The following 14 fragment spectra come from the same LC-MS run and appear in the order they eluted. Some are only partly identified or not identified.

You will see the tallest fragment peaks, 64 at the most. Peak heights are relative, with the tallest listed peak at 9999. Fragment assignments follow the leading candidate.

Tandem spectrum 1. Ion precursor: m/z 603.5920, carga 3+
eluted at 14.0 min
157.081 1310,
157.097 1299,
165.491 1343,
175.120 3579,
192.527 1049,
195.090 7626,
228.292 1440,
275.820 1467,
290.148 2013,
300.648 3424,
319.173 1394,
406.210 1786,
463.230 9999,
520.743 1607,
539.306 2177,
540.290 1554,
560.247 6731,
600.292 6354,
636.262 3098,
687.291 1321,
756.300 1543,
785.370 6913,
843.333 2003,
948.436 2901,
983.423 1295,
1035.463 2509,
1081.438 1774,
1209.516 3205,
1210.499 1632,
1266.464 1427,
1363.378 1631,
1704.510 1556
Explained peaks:
175.12 y1 +R
319.17 y3 +GS
406.21 y4 +S
463.23 y5 +G
600.29 y6 +H
300.65 y6++
785.37 y8 +GQ
948.44 y9 +Y
1035.46 y10 +S
1209.52 y12 +SS
195.09 b2 +HG
1081.44 b12
756.30 b9-H2O
843.33 b10-H2O
Top hit: HGSSSGSSSSYGQHGSGSR
Posterior probability: 99%
Source protein: Hornerin (HRNR, Q86YZ3) | Organism: Homo sapiens | Neutral mass: 1807.754 Da

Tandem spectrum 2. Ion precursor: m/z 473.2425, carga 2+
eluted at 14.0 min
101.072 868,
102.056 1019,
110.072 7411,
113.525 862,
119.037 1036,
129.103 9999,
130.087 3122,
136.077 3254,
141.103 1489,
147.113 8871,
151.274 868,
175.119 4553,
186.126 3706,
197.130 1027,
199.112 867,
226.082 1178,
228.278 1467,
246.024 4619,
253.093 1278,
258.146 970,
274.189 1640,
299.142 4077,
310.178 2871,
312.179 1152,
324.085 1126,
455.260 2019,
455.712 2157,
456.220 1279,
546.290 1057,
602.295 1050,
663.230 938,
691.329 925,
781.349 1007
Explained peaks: nothing assigned
Top hit: unknown
Neutral mass: 944.470 Da

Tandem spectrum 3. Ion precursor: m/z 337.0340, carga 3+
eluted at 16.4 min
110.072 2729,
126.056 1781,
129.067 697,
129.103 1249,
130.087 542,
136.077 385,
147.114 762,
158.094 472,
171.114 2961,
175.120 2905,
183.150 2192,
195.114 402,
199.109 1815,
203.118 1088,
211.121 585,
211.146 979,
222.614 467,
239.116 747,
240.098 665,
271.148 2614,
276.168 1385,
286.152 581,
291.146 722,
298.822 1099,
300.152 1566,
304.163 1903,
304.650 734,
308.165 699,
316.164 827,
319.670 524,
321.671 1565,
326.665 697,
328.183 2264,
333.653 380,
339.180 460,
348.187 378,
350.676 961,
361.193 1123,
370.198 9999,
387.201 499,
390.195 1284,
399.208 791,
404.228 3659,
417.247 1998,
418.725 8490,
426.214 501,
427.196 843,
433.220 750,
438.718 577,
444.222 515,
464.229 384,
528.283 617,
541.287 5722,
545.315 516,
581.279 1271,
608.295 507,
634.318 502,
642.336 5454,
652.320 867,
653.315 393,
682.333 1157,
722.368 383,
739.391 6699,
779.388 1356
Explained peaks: nothing assigned
Top hit: no reliable match
Neutral mass: 1008.080 Da

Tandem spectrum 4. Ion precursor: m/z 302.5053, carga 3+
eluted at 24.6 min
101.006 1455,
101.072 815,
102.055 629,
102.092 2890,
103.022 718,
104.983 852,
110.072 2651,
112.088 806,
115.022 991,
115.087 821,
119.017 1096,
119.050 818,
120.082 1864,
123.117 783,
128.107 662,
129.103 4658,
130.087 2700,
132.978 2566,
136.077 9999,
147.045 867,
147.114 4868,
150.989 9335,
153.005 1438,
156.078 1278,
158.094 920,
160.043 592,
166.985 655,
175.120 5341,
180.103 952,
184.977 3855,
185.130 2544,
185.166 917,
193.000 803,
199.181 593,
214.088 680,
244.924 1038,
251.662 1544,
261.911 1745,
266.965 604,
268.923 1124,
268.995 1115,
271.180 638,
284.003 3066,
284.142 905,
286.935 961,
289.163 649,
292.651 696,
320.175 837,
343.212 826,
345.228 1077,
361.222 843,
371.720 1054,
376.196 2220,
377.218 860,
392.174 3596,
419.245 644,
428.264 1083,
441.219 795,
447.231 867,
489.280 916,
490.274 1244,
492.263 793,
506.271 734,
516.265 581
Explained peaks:
175.12 y1 +R
289.16 y2 +N
376.20 y3 +S
489.28 y4 +L
371.72 y6++ +RP
320.18 b2 +YR
158.09 y1-NH3
112.09 immonium R-NH3
136.08 immonium Y
Top hit: YRPLSNR
Posterior probability: 90%
Neutral mass: 904.494 Da

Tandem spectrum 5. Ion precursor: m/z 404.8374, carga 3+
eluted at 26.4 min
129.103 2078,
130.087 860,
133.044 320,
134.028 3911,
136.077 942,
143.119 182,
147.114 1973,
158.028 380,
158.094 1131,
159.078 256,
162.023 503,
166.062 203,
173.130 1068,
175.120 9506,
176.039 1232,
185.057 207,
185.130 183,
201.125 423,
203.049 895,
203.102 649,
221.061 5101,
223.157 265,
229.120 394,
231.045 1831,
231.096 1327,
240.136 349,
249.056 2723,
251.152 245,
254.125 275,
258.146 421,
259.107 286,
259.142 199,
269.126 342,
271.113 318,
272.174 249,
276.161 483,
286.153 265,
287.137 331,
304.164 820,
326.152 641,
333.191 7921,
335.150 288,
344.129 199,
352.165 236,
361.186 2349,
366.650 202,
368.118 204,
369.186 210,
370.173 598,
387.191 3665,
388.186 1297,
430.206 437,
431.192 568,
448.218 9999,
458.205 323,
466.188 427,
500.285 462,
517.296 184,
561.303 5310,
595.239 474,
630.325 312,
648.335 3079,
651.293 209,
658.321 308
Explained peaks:
175.12 y1 +R
335.15 y2 +C(+57.02)
466.19 y3 +M
595.24 y4 +E
366.65 y5++ +H
368.12 b3 +DDH
158.09 y1-NH3
133.04 immonium C(cam)
Top hit: DDHIHEMC(+57.02)R
Posterior probability: 65%
Neutral mass: 1211.490 Da

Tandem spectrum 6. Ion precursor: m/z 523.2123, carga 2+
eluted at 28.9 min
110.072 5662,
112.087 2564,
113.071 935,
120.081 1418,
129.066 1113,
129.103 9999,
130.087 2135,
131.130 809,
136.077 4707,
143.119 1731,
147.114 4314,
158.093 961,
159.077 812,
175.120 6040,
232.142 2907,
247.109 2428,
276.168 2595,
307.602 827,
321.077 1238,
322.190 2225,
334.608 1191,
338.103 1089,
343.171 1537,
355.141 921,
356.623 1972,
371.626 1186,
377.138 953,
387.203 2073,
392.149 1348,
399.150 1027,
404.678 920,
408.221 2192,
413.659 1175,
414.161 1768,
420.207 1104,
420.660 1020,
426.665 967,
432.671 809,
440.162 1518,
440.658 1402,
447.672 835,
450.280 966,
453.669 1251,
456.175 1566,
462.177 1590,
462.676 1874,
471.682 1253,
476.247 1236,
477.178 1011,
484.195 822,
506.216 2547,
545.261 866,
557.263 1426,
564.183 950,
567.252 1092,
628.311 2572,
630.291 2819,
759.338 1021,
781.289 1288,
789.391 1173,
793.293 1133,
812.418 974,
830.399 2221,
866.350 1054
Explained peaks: nothing assigned
Top hit: none found
Neutral mass: 1044.410 Da

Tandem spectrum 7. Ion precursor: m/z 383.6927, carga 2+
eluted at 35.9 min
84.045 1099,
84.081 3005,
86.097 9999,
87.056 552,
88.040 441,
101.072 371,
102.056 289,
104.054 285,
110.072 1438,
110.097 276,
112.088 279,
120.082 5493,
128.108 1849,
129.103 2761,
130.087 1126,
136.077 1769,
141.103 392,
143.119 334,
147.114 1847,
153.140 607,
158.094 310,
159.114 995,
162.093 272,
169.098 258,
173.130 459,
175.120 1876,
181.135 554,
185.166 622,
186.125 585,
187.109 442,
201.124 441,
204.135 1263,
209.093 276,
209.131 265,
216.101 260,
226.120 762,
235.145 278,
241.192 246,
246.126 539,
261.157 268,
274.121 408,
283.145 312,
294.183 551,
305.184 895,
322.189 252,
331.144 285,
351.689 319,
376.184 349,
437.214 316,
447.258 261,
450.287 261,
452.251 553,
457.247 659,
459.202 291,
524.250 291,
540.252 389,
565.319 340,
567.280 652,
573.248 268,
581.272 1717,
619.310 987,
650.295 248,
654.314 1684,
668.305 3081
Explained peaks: nothing assigned
Top hit: no reliable match
Neutral mass: 765.371 Da

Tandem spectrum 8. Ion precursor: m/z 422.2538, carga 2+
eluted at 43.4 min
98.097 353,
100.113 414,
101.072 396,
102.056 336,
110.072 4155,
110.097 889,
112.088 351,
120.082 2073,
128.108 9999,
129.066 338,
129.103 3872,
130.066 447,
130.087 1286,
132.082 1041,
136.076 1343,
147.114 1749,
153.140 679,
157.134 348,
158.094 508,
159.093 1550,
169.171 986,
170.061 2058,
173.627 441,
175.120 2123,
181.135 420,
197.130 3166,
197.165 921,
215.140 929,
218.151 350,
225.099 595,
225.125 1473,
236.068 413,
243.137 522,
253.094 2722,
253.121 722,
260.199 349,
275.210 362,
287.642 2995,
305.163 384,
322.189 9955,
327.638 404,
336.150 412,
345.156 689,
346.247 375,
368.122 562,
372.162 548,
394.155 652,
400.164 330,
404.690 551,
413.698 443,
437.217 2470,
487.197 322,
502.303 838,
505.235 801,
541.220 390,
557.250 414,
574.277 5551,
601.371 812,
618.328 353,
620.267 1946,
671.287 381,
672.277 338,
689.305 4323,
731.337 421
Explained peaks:
147.11 y1 +K
260.20 y2 +L
502.30 y4 +NQ
601.37 y5 +V
243.14 b2 +EI
129.10 y1-H2O
130.09 y1-NH3
225.13 b2-H2O
102.06 a1
215.14 a2
101.07 immonium Q
Top hit: EIVNQLK
Posterior probability: 70%
Neutral mass: 842.493 Da

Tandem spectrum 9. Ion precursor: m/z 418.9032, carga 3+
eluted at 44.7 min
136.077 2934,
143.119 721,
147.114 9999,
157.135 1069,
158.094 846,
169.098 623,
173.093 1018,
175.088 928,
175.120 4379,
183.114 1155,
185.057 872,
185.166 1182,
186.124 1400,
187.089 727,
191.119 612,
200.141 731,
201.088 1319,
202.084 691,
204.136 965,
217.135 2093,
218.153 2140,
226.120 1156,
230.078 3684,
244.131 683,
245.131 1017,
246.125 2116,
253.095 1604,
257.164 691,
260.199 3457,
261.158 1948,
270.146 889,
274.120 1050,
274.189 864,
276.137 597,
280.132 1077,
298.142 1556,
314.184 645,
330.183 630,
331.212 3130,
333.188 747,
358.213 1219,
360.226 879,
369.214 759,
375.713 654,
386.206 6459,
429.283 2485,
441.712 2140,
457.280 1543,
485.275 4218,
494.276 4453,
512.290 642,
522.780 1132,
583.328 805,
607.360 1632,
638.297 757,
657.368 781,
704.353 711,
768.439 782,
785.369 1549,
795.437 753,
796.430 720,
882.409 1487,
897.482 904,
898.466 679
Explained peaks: nothing assigned
Top hit: not identified
Neutral mass: 1253.688 Da

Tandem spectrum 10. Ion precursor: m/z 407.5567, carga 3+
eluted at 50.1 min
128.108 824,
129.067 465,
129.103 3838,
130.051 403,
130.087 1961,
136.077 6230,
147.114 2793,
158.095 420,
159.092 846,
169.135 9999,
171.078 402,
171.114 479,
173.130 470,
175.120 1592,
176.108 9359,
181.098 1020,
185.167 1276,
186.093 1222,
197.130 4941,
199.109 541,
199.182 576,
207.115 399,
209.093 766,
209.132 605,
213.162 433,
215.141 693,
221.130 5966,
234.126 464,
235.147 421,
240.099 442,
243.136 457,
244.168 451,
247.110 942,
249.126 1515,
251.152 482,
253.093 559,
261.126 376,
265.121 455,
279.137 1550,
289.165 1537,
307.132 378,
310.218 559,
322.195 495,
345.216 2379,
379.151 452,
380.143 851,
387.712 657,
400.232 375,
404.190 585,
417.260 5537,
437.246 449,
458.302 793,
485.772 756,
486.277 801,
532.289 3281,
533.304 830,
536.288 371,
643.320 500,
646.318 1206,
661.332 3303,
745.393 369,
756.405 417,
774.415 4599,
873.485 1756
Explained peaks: nothing assigned
Top hit: unassigned
Neutral mass: 1219.648 Da

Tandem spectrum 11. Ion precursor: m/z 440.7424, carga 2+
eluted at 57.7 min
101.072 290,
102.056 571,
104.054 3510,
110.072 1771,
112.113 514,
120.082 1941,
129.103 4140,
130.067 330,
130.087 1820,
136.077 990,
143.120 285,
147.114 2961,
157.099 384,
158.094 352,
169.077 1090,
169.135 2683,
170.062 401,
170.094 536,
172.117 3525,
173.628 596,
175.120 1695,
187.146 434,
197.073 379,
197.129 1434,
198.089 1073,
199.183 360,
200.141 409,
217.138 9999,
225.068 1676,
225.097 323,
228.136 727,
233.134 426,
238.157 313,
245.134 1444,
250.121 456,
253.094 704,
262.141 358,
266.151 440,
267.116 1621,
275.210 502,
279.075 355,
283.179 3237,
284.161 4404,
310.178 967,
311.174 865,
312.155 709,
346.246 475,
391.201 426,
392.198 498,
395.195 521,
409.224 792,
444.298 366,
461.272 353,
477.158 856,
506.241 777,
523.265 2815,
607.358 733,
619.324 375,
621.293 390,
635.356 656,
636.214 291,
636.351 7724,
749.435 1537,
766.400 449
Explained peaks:
175.12 y1 +R
409.22 y3 +YA
523.27 y4 +N
636.35 y5 +I
749.44 y6 +I
245.13 b2 +MI
158.09 y1-NH3
392.20 y3-NH3
506.24 y4-NH3
619.32 y5-NH3
217.14 a2
391.20 internal INY
104.05 immonium M
136.08 immonium Y
Top hit: MIINYAR
Posterior probability: 95%
Source protein: Beta-hexosaminidase (A0A8R2AJL6) | Organism: Bombyx mori | Neutral mass: 879.470 Da

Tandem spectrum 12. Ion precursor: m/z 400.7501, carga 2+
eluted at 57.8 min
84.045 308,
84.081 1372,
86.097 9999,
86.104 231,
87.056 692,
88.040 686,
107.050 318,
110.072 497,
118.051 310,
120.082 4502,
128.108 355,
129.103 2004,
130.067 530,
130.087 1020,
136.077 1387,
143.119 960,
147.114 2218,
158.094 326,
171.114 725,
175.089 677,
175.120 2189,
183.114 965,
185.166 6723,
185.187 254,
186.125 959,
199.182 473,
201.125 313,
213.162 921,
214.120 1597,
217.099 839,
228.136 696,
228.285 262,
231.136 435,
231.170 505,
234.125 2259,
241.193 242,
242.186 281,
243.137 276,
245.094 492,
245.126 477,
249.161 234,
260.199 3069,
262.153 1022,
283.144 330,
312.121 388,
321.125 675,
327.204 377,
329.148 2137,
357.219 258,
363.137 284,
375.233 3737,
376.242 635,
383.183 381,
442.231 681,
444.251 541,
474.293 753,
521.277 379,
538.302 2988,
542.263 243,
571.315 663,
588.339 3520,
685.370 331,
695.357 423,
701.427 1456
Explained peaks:
147.11 y1 +K
260.20 y2 +L
375.23 y3 +D
474.29 y4 +V
588.34 y5 +N
701.43 y6 +I
213.16 b2 +VI
327.20 b3 +N
129.10 y1-H2O
130.09 y1-NH3
242.19 y2-H2O
357.22 y3-H2O
571.32 y5-NH3
185.17 a2
186.13 internal NV-CO
214.12 internal NV
228.14 internal IN
329.15 internal NVD
442.23 internal INVD
84.08 immonium K-NH3
86.10 immonium L/I
87.06 immonium N
88.04 immonium D
Top hit: VINVDLK
Posterior probability: 75%
Neutral mass: 799.486 Da

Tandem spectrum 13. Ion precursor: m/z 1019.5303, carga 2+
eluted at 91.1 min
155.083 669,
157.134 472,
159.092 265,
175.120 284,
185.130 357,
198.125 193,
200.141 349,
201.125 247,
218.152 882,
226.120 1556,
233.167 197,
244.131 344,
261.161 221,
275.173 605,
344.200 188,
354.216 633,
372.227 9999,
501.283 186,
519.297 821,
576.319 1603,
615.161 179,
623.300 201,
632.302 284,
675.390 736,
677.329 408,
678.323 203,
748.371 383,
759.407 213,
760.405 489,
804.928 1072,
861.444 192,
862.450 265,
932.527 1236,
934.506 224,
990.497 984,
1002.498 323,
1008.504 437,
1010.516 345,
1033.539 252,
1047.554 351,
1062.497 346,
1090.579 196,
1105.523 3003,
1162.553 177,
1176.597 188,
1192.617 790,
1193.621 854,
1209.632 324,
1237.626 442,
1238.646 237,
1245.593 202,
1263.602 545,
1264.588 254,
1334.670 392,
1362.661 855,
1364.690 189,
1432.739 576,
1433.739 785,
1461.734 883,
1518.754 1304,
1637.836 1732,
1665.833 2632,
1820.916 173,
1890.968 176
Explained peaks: nothing assigned
Top hit: unknown
Neutral mass: 2037.046 Da

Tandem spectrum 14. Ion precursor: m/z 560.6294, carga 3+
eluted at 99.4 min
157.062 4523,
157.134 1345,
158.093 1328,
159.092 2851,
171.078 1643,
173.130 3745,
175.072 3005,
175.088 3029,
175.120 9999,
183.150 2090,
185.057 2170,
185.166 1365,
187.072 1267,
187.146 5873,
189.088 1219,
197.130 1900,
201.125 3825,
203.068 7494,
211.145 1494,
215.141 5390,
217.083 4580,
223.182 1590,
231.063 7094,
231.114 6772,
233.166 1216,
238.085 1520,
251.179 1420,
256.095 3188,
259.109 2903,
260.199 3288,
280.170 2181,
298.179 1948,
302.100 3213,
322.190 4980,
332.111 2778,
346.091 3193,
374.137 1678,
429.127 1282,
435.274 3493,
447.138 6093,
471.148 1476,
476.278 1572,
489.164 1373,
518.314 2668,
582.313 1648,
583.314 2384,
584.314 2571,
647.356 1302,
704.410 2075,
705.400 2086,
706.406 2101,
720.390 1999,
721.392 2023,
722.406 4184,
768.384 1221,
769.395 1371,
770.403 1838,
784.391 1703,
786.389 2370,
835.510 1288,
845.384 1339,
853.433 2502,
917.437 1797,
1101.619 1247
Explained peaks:
260.20 y2 +LK
476.28 y4 +SE
722.41 y6 +FV
835.51 y7 +I
201.13 b2 +IS
845.38 b8
704.41 y6-H2O
173.13 a2
Top hit: ISSSGFEHIFVSELK
Posterior probability: 75%
Neutral mass: 1678.866 Da

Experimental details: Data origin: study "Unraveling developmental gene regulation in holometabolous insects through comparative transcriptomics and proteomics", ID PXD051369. Species sampled: Bombyx mori. Conditions of this sample: material: whole animal; time: egg, freshly laid (white); stage: egg. Digestion enzyme: trypsin. Spectra were acquired by HCD fragmentation; the instrument was Orbitrap Exploris 480.